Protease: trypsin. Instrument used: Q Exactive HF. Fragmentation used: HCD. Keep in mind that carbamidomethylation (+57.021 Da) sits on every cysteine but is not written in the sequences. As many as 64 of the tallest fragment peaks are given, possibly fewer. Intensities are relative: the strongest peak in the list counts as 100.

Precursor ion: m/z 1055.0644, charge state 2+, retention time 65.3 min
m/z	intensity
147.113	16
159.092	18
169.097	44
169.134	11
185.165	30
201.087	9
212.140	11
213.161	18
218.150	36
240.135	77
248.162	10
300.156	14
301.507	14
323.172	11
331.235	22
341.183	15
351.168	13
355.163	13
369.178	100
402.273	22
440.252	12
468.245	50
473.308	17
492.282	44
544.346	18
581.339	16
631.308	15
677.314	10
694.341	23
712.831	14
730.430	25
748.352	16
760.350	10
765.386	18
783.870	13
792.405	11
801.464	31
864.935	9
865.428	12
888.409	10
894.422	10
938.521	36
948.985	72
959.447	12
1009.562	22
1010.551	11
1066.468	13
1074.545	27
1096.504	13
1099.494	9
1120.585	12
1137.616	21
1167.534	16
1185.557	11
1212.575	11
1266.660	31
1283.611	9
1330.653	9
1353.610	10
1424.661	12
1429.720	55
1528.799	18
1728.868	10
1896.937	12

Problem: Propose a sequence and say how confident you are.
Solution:
1. IVPAAEVYEQAHAWAAALAK	99%

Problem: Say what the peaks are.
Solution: 147.113 = y1 +K | 218.150 = y2 +A | 331.235 = y3 +L | 402.273 = y4 +A | 473.308 = y5 +A | 544.346 = y6 +A | 730.430 = y7 +W | 801.464 = y8 +A | 938.521 = y9 +H | 1009.562 = y10 +A | 1137.616 = y11 +Q | 1266.660 = y12 +E | 1429.720 = y13 +Y | 1528.799 = y14 +V | 1728.868 = y16 +AE | 864.935 = y16++ | 1896.937 = y18 +PA | 948.985 = y18++ | 213.161 = b2 +IV | 581.339 = b6 | 1120.585 = y11-NH3 | 185.165 = a2 | 169.097 = PA internal | 201.087 = AE internal | 240.135 = PAA internal | 300.156 = AEV internal | 369.178 = PAAE internal | 468.245 = PAAEV internal | 631.308 = PAAEVY internal | 159.092 = Imm-W